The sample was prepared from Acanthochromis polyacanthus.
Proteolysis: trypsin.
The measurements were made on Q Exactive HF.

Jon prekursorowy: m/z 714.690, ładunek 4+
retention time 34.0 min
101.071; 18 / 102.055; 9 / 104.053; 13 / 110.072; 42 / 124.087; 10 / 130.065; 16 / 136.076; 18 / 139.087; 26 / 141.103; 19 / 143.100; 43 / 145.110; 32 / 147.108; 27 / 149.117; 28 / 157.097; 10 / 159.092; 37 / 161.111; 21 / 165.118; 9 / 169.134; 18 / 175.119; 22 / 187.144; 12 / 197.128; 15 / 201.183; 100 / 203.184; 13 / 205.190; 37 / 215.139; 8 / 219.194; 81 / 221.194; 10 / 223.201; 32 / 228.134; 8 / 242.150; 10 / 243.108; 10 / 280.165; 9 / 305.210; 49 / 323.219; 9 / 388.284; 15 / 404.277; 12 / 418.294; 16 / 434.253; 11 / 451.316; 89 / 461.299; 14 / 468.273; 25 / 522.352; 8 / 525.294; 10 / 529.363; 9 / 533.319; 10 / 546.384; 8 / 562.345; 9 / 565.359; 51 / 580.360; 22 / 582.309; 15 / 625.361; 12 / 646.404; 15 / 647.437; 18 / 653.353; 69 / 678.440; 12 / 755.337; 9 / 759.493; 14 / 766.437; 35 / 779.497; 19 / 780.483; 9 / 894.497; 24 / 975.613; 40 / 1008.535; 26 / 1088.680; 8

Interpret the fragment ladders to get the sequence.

For the precursor at m/z 714.690 in charge state 4+, the neutral mass is 2854.731 Da.

The y series is read from the C-terminus and starts from water plus a proton (19.018):
y1 451.316: +432.298 = K(+304.21)
y2 565.359: +114.043 = N
y3 678.440: +113.081 = L/I
y4 779.497: +101.057 = T
y6 975.613: +196.116 = a gap that fits P + V (order open)
y7 1088.680: +113.067 = L/I
Between the last y ion and the whole peptide (MH+): 1767.06 = residues left unassigned

b series (read from the N-terminus; start 1.007, a proton):
b1 468.273: +467.266 = Y with the terminal +304.21
b2 525.294: +57.021 = G
b3 582.309: +57.015 = G
b4 653.353: +71.044 = A
b5 766.437: +113.084 = L/I
b6 894.497: +128.060 = Q
b7 1008.535: +114.038 = N

Given the precursor mass, the b ion at 1008.535 and the y ion at 1088.680 break bonds that are 759.53 apart: residues left unassigned

What the steps support is [iTRAQ8plex]-YGGALQN<759.53>L<196.116>TLNK[iTRAQ8plex]; they leave the rest open. L stands for leucine or isoleucine, which have the same mass.

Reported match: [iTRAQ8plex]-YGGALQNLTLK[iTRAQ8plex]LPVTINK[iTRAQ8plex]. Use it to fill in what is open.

759.53 = LTLK[iTRAQ8plex] (calculated 759.516)
196.116 = PV (calculated 196.121)
Peptide mass: 2854.741 Da (calculated).

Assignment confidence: 99%
What each peak is: y1 +K[iTRAQ8plex] 451.316 | y2 +N 565.359 | y3 +I 678.440 | y4 +T 779.497 | y6 +PV 975.613 | y7 +L 1088.680 | b1 +[iTRAQ8plex]-Y 468.273 | b2 +G 525.294 | b3 +G 582.309 | b4 +A 653.353 | b5 +L 766.437 | b6 +Q 894.497 | b7 +N 1008.535 | a4 625.361 | GAL internal 242.150 | TLK[iTRAQ8plex] internal 647.437 | imm. Q 101.071 | imm. Y 136.076 | tag ion 305.210